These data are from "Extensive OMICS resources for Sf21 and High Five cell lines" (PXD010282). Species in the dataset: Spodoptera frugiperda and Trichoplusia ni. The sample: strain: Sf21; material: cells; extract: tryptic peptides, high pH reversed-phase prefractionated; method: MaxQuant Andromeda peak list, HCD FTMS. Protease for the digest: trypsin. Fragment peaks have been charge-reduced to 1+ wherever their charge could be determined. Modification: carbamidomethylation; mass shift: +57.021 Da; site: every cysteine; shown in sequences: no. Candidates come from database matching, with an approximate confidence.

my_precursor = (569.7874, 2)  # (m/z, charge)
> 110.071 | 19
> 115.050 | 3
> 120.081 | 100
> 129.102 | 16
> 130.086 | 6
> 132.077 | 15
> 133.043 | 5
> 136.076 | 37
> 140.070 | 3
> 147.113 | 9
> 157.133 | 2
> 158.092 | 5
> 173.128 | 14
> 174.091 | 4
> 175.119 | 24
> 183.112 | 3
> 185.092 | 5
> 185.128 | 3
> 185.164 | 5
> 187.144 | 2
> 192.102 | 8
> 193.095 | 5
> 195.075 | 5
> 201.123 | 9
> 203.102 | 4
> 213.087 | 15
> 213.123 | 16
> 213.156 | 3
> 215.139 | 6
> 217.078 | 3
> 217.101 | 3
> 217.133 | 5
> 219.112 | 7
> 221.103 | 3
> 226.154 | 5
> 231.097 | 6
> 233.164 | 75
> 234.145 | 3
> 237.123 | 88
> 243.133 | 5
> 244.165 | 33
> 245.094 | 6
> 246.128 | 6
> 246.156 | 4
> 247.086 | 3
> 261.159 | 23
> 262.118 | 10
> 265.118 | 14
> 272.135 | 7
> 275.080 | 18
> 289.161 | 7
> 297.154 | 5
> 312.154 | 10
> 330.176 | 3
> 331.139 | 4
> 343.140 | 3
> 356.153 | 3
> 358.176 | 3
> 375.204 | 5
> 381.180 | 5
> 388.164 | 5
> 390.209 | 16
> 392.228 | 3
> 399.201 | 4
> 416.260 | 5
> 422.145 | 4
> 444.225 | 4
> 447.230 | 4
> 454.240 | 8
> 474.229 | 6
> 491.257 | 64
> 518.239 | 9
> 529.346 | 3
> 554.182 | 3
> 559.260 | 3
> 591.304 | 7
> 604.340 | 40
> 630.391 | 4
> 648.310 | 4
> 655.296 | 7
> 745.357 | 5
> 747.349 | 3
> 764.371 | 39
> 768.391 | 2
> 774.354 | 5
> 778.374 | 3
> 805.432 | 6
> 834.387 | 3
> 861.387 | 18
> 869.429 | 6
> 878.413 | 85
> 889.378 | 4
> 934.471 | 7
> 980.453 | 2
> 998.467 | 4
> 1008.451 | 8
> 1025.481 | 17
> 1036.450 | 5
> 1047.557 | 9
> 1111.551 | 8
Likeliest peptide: LFNCITTNR
Confidence in the match: 0.99
Modifications: only the fixed ones | Formula: C48H79N15O15S | Calculated monoisotopic mass: 1137.5601 Da | Share of listed intensity explained: 52% | Bonds covered: 8 of 8 | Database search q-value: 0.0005 | Protein: Dehydrogenase/reductase SDR family protein 7-like (LOC118267318, A0A2H1X2R5) | Taxon: Spodoptera frugiperda | Measured neutral mass: 1137.560 Da | Order not shown by the fragments: none
Annotated peaks:
immonium F: 120.081
immonium C(cam): 133.043
y1-NH3: 158.092
y1: 175.119
internal TT-H2O: 185.092
internal IT-CO: 187.144
internal TT: 203.102
internal IT: 215.139
a2: 233.164
internal NC-CO: 247.086
b2: 261.159
internal FN: 262.118
y2-NH3: 272.135
internal NC: 275.080
y2: 289.161
b3-NH3: 358.176
b3: 375.204
internal NCI: 388.164
y3: 390.209
internal FNC: 422.145
y4-NH3: 474.229
y4: 491.257
y5: 604.340
b5: 648.310
y6-NH3: 747.349
y6: 764.371
y7-NH3: 861.387
y7: 878.413
y8-NH3: 1008.451
y8: 1025.481